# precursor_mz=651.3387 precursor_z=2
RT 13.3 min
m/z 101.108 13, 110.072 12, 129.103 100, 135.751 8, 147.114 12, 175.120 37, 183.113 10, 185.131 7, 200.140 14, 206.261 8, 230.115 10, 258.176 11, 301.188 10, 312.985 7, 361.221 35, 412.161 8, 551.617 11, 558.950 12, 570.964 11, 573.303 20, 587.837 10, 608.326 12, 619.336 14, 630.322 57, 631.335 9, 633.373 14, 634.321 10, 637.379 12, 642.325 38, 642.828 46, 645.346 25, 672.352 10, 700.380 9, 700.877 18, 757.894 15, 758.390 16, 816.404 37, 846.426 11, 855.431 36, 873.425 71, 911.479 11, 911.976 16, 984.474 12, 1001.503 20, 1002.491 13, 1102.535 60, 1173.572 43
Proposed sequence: KATQGWGPDSVR
Posterior probability: 99%
Molecular formula: C56H88N18O18; Monoisotopic mass: 1300.6524 Da; Matched intensity: 51%; Observed mass: 1300.663 Da
Fragment ions: 101.108 is a1, 175.120 is y1, 183.113 is b2-NH3, 200.140 is b2, 230.115 is int(TQ), 301.188 is b3, 361.221 is y3, 573.303 is y5, 630.322 is y6, 642.325 is parent-H2O++, 642.828 is parent-NH3++, 672.352 is b6, 816.404 is y7, 873.425 is y8, 1102.535 is y10, 1173.572 is y11

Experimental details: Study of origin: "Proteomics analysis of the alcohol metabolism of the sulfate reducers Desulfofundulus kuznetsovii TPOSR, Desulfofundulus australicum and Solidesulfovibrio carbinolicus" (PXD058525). Recorded for this sample: material: cells; genotype: wild type; treatment: electron donor: ethanol; dose: 20 mM; medium: sulfate basal medium with cobalt and vitamin B12; time: mid-exponential phase. Protein digestion was performed with trypsin. Fragmentation was carried out by HCD, with Orbitrap Exploris 480 as the instrument.